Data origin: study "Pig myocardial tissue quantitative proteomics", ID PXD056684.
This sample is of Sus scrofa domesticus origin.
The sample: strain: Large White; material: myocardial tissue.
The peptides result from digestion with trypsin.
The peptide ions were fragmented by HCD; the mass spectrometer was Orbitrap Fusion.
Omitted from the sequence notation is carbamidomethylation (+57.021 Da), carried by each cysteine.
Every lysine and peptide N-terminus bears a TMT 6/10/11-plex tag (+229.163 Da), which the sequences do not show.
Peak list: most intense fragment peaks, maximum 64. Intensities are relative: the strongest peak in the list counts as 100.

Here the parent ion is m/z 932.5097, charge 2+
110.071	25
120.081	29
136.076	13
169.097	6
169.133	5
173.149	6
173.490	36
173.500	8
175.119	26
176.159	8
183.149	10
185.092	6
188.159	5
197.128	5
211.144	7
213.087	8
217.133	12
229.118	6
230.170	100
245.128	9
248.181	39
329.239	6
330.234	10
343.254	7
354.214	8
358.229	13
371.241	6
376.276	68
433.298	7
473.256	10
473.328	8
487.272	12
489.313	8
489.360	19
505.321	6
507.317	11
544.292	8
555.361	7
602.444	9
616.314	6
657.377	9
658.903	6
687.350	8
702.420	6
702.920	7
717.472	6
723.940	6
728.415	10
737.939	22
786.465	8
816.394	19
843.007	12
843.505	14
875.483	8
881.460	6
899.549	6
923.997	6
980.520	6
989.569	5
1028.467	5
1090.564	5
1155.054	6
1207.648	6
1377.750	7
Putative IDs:
* QEGLAFFGTELAPVR (confidence 0.99)
Chemical formula: C83[13C]4H135N20[15N]O24
Intensity explained: 33%
Cleavages seen: 9 of 14
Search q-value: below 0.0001
Stretches of unproven order: F7-E10, L11-A12, P13-V14
Fragment matches:
120.081,imm F
175.119,y1
230.170,intact tag
330.234,a1
354.214,y3-NH3
358.229,b1
371.241,y3
487.272,b2
544.292,b3
555.361,y5
657.377,b4
728.415,b5
875.483,b6
923.997,p-NH3++
1207.648,y11
1377.750,y13